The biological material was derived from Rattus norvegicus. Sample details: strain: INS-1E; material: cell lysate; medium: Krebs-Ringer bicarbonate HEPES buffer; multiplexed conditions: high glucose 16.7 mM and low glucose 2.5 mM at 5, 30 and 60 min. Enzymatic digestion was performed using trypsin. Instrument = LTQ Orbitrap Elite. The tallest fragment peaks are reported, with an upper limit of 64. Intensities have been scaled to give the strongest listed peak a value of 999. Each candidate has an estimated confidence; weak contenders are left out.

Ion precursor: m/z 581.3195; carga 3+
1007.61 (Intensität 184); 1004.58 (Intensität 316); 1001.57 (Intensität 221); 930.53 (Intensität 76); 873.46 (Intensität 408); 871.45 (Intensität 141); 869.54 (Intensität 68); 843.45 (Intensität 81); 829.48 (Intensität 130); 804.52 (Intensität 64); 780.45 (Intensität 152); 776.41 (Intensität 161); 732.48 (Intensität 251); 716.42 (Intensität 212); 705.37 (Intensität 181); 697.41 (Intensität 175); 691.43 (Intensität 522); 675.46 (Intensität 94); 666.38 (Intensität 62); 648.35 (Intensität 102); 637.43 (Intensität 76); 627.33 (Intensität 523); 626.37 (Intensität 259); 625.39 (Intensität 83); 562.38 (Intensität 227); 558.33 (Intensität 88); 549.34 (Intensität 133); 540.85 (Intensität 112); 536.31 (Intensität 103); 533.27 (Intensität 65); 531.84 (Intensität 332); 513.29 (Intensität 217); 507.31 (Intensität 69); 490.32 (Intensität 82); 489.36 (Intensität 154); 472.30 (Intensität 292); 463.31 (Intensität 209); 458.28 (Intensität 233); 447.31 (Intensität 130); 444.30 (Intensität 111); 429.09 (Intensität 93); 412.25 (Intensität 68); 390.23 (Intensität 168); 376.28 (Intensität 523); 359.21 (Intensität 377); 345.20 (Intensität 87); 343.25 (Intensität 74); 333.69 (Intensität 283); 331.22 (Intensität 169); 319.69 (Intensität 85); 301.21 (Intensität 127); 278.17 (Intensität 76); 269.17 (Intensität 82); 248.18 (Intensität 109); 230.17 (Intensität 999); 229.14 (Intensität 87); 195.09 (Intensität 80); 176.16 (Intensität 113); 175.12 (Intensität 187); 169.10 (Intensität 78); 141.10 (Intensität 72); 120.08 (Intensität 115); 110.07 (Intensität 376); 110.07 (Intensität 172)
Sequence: (tmt)-DLPAATAPAGPASFAR 99%
Modified residues: a TMT 6/10/11-plex tag on the N-terminus
Molecular formula: C75[13C]4H125N20[15N]O23
Matched intensity: 26%
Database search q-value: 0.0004
Neutral mass: 1740.937 Da
Residues whose order the peaks leave open: P3-A4, T6-A7, P11-A15
Peak annotations:
1007.61 (Intensität 184) n/a; 1004.58 (Intensität 316) n/a; 1001.57 (Intensität 221) n/a; 930.53 (Intensität 76) n/a; 873.46 (Intensität 408) y(9); 871.45 (Intensität 141) n/a; 869.54 (Intensität 68) n/a; 843.45 (Intensität 81) n/a; 829.48 (Intensität 130) n/a; 804.52 (Intensität 64) n/a; 780.45 (Intensität 152) b(6)-H2O; 776.41 (Intensität 161) y(8); 732.48 (Intensität 251) n/a; 716.42 (Intensität 212) n/a; 705.37 (Intensität 181) y(7); 697.41 (Intensität 175) b(5); 691.43 (Intensität 522) n/a; 675.46 (Intensität 94) n/a; 666.38 (Intensität 62) n/a; 648.35 (Intensität 102) y(6); 637.43 (Intensität 76) n/a; 627.33 (Intensität 523) n/a; 626.37 (Intensität 259) b(4); 625.39 (Intensität 83) n/a; 562.38 (Intensität 227) n/a; 558.33 (Intensität 88) n/a; 549.34 (Intensität 133) n/a; 540.85 (Intensität 112) n/a; 536.31 (Intensität 103) n/a; 533.27 (Intensität 65) n/a; 531.84 (Intensität 332) n/a; 513.29 (Intensität 217) n/a; 507.31 (Intensität 69) n/a; 490.32 (Intensität 82) n/a; 489.36 (Intensität 154) n/a; 472.30 (Intensität 292) n/a; 463.31 (Intensität 209) n/a; 458.28 (Intensität 233) b(2); 447.31 (Intensität 130) n/a; 444.30 (Intensität 111) n/a; 429.09 (Intensität 93) n/a; 412.25 (Intensität 68) n/a; 390.23 (Intensität 168) n/a; 376.28 (Intensität 523) n/a; 359.21 (Intensität 377) n/a; 345.20 (Intensität 87) b(1); 343.25 (Intensität 74) n/a; 333.69 (Intensität 283) n/a; 331.22 (Intensität 169) n/a; 319.69 (Intensität 85) n/a; 301.21 (Intensität 127) n/a; 278.17 (Intensität 76) n/a; 269.17 (Intensität 82) n/a; 248.18 (Intensität 109) n/a; 230.17 (Intensität 999) whole tag; 229.14 (Intensität 87) n/a; 195.09 (Intensität 80) n/a; 176.16 (Intensität 113) n/a; 175.12 (Intensität 187) y(1); 169.10 (Intensität 78) n/a; 141.10 (Intensität 72) n/a; 120.08 (Intensität 115) immonium F; 110.07 (Intensität 376) n/a; 110.07 (Intensität 172) n/a